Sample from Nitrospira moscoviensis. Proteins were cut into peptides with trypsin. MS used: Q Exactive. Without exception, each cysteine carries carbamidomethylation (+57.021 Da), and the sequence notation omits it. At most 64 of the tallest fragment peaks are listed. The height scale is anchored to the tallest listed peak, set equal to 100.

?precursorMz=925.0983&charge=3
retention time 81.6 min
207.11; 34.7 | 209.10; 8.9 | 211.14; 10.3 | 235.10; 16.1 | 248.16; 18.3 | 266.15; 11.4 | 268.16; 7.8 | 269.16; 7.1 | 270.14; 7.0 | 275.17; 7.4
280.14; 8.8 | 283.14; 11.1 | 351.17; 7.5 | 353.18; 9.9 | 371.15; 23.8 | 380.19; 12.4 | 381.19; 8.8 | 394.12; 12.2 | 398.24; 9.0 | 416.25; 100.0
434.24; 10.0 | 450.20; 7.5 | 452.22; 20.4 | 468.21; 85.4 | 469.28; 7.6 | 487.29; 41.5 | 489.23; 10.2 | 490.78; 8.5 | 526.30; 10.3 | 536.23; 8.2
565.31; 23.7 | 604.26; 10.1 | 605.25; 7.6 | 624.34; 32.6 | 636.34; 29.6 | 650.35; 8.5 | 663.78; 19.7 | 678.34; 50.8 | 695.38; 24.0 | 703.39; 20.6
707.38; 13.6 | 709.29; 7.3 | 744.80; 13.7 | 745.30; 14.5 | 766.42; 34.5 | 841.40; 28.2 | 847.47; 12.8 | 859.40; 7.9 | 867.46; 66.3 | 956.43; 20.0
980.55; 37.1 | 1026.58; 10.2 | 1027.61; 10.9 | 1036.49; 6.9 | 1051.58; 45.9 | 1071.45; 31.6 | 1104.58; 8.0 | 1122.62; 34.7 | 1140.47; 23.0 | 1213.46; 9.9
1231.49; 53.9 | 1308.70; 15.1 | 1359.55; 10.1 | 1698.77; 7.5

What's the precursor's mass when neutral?
2772.273 Da [(m/z − 1.00728) × 3].

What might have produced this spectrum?
- AYPPASDPIYDDCWAALTAAHAPATK: 99%

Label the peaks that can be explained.
* 207.11 = a2
* 209.10 = int(AH)
* 211.14 = int(PI)
* 235.10 = b2
* 248.16 = y2
* 266.15 = int(PPA)
* 270.14 = int(PAT)
* 280.14 = int(AAH)
* 351.17 = int(AAHA)
* 353.18 = int(PPAS)
* 371.15 = int(PASD)
* 381.19 = int(TAAH)
* 394.12 = int(YDD)
* 398.24 = y4-H2O
* 416.25 = y4
* 434.24 = y9 2+
* 468.21 = int(PPASD)
* 469.28 = y5-H2O
* 487.29 = y5
* 489.23 = int(DPIY)
* 490.78 = y10 2+
* 526.30 = y11 2+
* 624.34 = y6
* 695.38 = y7
* 766.42 = y8
* 867.46 = y9
* 980.55 = y10
* 1036.49 = y19 2+
* 1051.58 = y11
* 1122.62 = y12
* 1308.70 = y13
* 1698.77 = y16